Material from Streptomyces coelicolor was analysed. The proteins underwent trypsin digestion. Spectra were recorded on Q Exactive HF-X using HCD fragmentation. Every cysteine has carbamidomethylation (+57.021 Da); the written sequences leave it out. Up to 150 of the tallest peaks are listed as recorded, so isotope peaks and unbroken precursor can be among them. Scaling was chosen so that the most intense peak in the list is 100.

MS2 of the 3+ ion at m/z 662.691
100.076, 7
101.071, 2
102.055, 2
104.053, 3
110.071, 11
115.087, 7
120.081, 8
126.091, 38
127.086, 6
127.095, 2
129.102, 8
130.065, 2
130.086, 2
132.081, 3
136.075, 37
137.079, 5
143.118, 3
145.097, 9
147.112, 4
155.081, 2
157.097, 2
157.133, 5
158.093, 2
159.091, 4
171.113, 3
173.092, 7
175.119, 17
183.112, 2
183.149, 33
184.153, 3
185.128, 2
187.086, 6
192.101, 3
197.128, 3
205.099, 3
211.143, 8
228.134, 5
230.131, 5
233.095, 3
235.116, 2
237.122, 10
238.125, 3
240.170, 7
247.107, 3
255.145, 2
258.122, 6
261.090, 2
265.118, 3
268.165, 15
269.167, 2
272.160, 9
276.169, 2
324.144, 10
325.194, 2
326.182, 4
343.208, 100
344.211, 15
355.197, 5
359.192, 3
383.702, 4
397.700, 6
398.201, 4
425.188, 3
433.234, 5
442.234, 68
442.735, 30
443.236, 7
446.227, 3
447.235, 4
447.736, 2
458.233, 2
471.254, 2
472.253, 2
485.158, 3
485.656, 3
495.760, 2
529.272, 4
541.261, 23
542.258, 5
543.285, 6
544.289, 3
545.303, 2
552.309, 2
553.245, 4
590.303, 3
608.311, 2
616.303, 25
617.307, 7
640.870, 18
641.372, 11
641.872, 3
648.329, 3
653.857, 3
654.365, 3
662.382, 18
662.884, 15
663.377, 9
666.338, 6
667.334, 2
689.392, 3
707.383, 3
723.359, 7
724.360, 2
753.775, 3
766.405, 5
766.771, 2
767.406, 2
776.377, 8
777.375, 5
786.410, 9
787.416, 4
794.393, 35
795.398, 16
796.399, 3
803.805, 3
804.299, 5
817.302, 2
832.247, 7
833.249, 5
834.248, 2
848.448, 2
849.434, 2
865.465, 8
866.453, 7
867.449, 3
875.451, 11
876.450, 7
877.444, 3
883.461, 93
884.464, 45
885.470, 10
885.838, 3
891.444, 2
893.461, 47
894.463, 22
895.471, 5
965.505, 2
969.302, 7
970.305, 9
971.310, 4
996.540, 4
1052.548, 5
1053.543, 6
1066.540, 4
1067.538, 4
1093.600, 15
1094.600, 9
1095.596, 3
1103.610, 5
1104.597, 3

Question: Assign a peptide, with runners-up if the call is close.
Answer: WHTQLGAVPIPK[Acetyl]SADPAR
Reliability: almost certain
Other contenders: none

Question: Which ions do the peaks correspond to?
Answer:
ion	m/z
y(1)	175.119
y(3)	343.208
y(4)	458.233
y(5)	529.272
y(6)	616.303
y(7)	786.410
y(8)	883.461
y(8)^2+	442.234
y(9)	996.540
y(10)	1093.600
b(2)	324.144
b(3)	425.188
b(5)	666.338
b(6)	723.359
b(7)	794.393
b(7)^2+	397.700
b(8)	893.461
b(8)^2+	447.235
b(9)^2+	495.760
y(1)-17	158.093
y(3)-17	326.182
b(5)-18	648.329
b(7)-18	776.377
b(8)-18	875.451
a(8)	865.465
int(LG)	171.113
int(PI-28)	183.149
int(VP)	197.128
int(PI)	211.143
int(GAV)	228.134
int(PK[Acetyl]-28)	240.170
int(PK[Acetyl])	268.165
int(PK[Acetyl]S)	355.197
int(PK[Acetyl]SAD)	541.261
Imm-Q	101.071
Imm-H	110.071
Imm-K(ac)-17	126.091
Imm-K(ac)	143.118
Imm-W	159.091
Imm-K(ac)-17 13C	127.095
int(PI-28) 13C	184.153
int(PK[Acetyl]) 13C	269.167
y(3) 13C	344.211
b(7)^2+ 13C	398.201
y(8)^2+ 13C	442.735
y(8)^2+ 13C2	443.236
b(8)^2+ 13C	447.736
y(6) 13C	617.307
b(6) 13C	724.360
b(7)-18 13C	777.375
y(7) 13C	787.416
b(7) 13C	795.398
b(7) 13C2	796.399
b(8)-18 13C	876.450
y(8) 13C	884.464
y(8) 13C2	885.470
b(8) 13C	894.463
b(8) 13C2	895.471
y(10) 13C	1094.600
y(10) 13C2	1095.596